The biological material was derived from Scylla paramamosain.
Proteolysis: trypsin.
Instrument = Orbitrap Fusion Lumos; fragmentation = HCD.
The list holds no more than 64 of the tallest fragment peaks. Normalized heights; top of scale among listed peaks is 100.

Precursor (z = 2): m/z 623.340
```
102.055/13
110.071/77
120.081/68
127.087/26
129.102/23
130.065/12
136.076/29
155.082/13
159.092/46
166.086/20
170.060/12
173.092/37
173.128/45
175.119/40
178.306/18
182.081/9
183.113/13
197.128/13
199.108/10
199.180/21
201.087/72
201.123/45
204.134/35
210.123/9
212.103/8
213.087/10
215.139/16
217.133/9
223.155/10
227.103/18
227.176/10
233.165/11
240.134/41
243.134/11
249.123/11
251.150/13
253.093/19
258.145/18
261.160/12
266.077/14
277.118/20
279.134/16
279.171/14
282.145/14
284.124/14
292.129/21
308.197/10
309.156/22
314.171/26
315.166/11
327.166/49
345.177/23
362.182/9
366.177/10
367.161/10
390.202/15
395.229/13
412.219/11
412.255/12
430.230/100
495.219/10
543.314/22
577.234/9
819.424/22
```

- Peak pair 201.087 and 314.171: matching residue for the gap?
  gap=113.084; residue=leucine or isoleucine (L/I); residue mass=113.084

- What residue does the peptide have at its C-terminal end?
  It is lysine (K).

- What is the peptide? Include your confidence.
  AELLFELPEGK
Chance of being right: 99%

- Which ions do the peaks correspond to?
  immonium E at 102.055, immonium F at 120.081, y1-18 at 129.102, a2 at 173.092, b2 at 201.087, y2 at 204.134, int. PEG at 284.124, b3 at 314.171, y3-18 at 315.166, int. LFE at 390.202, y4-18 at 412.219, y4 at 430.230, y5 at 543.314, y7 at 819.424

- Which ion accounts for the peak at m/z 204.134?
  m/z 204.134: y2, the last 2 residues (GK), charge 1+.